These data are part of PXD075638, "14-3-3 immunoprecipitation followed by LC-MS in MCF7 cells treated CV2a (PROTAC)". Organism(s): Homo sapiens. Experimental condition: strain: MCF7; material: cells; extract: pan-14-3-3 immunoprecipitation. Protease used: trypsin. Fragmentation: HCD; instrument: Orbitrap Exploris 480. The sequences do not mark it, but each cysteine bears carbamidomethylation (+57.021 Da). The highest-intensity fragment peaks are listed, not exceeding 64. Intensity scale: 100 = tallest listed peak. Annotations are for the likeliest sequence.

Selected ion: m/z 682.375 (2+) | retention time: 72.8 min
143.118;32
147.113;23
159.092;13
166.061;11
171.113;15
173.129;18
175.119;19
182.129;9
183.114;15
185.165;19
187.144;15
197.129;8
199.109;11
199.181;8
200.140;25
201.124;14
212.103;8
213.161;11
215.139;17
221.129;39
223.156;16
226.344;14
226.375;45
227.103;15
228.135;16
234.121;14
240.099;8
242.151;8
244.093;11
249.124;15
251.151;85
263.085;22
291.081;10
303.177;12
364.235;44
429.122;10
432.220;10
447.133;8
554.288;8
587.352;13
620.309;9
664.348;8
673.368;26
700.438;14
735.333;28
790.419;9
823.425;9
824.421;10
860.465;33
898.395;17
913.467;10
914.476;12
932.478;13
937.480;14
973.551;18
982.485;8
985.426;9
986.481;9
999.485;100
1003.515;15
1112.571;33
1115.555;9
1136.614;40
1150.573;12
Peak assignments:
m/z 175.12: y1
m/z 587.35: y5
m/z 700.44: y6
m/z 860.47: y7
m/z 973.55: y8
m/z 1136.61: y9
m/z 228.14: b2
m/z 200.14: a2
m/z 673.37: precursor-H2O^2
Best hit: QVYLCLLEIGR (very high, 99%)
Molecular formula: C61H102N16O17S
Protein match: GAS2-like protein 3 (GAS2L3, Q86XJ1)
Position in protein: 156-166